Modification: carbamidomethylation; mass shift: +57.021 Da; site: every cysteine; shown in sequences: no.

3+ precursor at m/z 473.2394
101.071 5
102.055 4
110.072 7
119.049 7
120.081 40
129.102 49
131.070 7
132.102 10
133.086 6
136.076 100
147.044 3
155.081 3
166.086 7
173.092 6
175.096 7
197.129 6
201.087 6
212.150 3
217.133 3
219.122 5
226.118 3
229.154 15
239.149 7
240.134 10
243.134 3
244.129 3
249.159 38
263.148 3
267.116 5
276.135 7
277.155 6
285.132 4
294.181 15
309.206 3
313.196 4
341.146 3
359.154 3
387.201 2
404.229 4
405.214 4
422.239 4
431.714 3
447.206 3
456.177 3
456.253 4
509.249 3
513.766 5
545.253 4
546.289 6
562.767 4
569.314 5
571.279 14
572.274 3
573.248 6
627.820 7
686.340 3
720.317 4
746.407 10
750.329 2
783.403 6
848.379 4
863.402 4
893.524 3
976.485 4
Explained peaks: y1 166.086; y2 294.181; y3 422.239; y4 569.314; y6 783.403; y7++ 456.253; y8++ 513.766; y9++ 571.279; y10++ 627.820; b2 277.155; b6 750.329; b9++ 562.767; y3-H2O 404.229; y3-NH3 405.214; a2 249.159; int DK 244.129; int FQ 276.135; int DDK 359.154; immonium Q 101.071; immonium F 120.081; immonium Y 136.076
Plausible peptides: {"YIDDKDVFQKF": "99%"}
Calculated monoisotopic mass: 1416.6925 Da; Explained intensity: 52%; Bonds covered: 10 of 10; Protein match: Cullin-2 (CUL2, Q13617); Location: 424-434; Precursor neutral mass: 1416.696 Da; Order not fixed by the main ion series: none

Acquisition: The sample was sourced from Homo sapiens. Experimental condition: strain: HCC1937; material: cells; extract: HLA class I bound peptides (immunoprecipitation); method: Q Exactive. Fragmentation by HCD.